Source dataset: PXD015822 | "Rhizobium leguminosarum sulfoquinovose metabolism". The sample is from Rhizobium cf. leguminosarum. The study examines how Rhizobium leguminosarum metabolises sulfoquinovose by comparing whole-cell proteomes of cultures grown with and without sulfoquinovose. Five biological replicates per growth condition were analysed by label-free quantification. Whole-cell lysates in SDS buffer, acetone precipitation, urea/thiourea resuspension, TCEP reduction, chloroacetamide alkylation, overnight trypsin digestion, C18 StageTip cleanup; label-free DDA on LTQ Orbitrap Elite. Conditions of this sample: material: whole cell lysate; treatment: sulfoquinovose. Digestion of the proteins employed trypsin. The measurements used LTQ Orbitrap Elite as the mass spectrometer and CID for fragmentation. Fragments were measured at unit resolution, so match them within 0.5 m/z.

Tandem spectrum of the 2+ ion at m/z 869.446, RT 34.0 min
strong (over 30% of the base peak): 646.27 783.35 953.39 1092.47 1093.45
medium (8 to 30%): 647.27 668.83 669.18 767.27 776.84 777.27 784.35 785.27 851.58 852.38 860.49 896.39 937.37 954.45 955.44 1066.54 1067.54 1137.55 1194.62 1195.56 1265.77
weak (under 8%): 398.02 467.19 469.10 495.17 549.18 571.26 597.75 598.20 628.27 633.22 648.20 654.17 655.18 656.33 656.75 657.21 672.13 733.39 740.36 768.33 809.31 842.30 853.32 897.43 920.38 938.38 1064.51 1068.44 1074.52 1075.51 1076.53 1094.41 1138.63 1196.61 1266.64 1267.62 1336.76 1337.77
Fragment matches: 549.18 = y_5+, 646.27 = y_6+ +P, 783.35 = y_7+ +H, 896.39 = y_8+ +L, 953.39 = y_9+ +G, 1066.54 = y_10+ +L, 1137.55 = y_11+ +A, 1194.62 = y_12+ +G, 597.75 = y_12++, 1265.77 = y_13+ +A, 1336.76 = y_14+ +A, 668.83 = y_14++, 733.39 = y_15++ +E, 776.84 = y_16++ +S, 672.13 = b_8+, 842.30 = b_10+ +LG, 955.44 = b_11+ +L, 1092.47 = b_12+ +H, 628.27 = y_6-H2O+, 654.17 = b_8-H2O+, 767.27 = b_9-H2O+, 937.37 = b_11-H2O+, 1074.52 = b_12-H2O+, 1064.51 = a_12+, 860.49 = precursor-H2O++, 647.27 = y_6+ isotope, 784.35 = y_7+ isotope, 897.43 = y_8+ isotope, 954.45 = y_9+ isotope, 1067.54 = y_10+ isotope, 1093.45 = b_12+ isotope, 1138.63 = y_11+ isotope, 1195.56 = y_12+ isotope, 1266.64 = y_13+ isotope, 1337.77 = y_14+ isotope
Peptide call: GQSEAAGALGLHPSSVTR (confidence 0.99)
PTMs: none; Chemical formula: C72H120N24O26; Calculated mass: 1736.8806 Da; Matched intensity: 80%; Cleavages seen: 12 of 17; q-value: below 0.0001; Precursor neutral mass: 1736.877 Da; Stretches of unproven order: G1-Q2, S14-R18